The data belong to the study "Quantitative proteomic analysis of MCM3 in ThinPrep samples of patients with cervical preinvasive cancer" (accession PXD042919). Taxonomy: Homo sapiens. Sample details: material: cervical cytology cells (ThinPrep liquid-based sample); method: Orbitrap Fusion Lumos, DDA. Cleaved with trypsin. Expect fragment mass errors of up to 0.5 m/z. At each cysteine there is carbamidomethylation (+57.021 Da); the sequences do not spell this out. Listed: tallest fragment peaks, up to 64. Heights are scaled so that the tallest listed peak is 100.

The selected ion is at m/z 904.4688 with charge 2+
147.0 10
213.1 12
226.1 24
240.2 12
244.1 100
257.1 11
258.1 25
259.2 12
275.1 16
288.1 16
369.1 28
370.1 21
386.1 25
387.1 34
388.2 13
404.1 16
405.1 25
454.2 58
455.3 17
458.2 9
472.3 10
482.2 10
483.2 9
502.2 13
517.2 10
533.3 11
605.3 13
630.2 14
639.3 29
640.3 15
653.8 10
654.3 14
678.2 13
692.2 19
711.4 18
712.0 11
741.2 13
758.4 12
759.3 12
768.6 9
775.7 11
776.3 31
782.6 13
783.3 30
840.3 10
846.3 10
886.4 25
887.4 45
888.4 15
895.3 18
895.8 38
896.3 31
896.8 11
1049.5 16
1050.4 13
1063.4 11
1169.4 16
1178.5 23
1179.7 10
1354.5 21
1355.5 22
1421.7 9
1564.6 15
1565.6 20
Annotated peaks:
y1	147.0
y2	244.1
y4	454.2
y6	639.3
y7	776.3
y9	1049.5
y10	1178.5
y11²⁺	653.8
y12	1421.7
y12²⁺	711.4
y13²⁺	775.7
b3	258.1
b4	387.1
b5	502.2
b6	630.2
b8	846.3
b10	1169.4
b12	1354.5
b14	1564.6
b14²⁺	783.3
y2-H2O	226.1
y7-H2O	758.4
b4-H2O	369.1
b7-H2O	741.2
parent-H2O²⁺	895.3
parent-NH3²⁺	896.3
b4 M+1	388.2
y4 M+1	455.3
y6 M+1	640.3
y9 M+1	1050.4
y10 M+1	1179.7
b12 M+1	1355.5
Sequence: TGVEDKESWHGKPLPK, probability 99%
Monoisotopic mass: 1806.9264 Da; Error: -1.9 ppm; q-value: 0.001; Observed mass: 1806.923 Da